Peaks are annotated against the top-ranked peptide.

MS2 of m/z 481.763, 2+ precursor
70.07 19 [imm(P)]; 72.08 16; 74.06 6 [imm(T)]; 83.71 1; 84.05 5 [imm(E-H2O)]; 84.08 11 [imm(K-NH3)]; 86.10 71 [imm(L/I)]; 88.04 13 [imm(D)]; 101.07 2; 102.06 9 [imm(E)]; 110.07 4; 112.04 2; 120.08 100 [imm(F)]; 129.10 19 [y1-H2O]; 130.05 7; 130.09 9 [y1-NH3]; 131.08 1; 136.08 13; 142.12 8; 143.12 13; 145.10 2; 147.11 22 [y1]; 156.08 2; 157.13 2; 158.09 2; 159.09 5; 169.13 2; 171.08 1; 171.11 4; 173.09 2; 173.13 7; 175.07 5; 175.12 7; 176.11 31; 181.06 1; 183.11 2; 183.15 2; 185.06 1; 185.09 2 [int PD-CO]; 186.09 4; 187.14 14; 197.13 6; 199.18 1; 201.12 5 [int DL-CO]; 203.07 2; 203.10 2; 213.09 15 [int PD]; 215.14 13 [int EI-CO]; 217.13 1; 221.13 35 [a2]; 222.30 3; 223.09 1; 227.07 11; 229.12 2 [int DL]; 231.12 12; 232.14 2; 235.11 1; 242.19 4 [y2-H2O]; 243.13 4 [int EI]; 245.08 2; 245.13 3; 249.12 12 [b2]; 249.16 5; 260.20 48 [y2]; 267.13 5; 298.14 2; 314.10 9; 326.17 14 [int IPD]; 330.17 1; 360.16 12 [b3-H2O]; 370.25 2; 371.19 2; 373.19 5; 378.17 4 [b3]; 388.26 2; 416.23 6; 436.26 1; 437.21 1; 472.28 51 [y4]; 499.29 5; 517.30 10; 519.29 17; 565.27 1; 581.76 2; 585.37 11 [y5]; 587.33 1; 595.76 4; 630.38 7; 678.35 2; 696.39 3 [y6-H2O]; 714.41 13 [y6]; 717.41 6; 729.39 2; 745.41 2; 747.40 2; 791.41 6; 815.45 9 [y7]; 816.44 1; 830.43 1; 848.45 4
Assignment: FTEIPDLK
Conf.: 0.99
Explained intensity: 63%
Measured neutral mass: 961.511 Da
Residues the ladder does not order: P5-D6

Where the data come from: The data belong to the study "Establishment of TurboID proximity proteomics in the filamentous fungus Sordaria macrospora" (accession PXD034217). The sample comes from Sordaria macrospora. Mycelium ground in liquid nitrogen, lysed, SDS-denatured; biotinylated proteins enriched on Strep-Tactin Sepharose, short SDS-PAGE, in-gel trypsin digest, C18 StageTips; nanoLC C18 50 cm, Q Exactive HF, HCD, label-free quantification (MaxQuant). Sample conditions: material: mycelium; medium: Sordaria Westergaard's medium with 50 nM biotin and 40 mg/L arginine; time: 4 days growth; treatment: biotin boost 10 µM, 30 min; extract: biotin affinity purification (Strep-Tactin). The digesting enzyme was trypsin. MS used: Q Exactive HF. Fragment peaks have been charge-reduced to 1+ wherever their charge could be determined.